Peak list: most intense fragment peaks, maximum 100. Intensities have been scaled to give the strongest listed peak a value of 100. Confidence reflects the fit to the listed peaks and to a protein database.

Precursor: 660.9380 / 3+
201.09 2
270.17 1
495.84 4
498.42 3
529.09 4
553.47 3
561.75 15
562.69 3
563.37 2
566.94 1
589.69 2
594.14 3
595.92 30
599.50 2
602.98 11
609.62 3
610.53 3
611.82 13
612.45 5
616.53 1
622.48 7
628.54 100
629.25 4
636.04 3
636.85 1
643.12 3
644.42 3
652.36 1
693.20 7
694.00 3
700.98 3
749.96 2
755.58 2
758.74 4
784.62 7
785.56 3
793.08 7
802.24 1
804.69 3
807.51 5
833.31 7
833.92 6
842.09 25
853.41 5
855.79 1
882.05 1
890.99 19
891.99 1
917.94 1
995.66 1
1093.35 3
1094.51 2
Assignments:
y7++	495.84
y8++ +D	553.47
y10++ +S(+79.97)L	693.20
y12++ +DI	807.51
y13++ +S(+79.97)	890.99
b5	595.92
b13++	853.41
y10-H3PO4++	644.42
y11-H3PO4++	700.98
y13-H3PO4++	842.09
y13-H3PO4+++	561.75
b3-H3PO4	270.17
b5-H3PO4	498.42
b13-H3PO4++	804.69
precursor-H3PO4+++	628.54
Possible sequences:
1. SLS(+79.97)DIS(+79.97)LDYHREEEK (98%)
Modifications: phosphorylation on S3 and phosphorylation on S6
Chemical formula: C77H123N21O36P2
Error: +0.3 ppm
Explained intensity: 64%

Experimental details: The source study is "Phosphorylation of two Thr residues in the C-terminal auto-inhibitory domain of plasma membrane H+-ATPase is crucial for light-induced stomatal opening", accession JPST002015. The sample is from Arabidopsis thaliana. The sample: material: guard cell protoplasts; extract: phosphopeptides (HAMMOC enrichment). Proteins were proteolysed with trypsin. Instrument for these spectra: LTQ Orbitrap. Fragment m/z values are accurate only to about 0.5.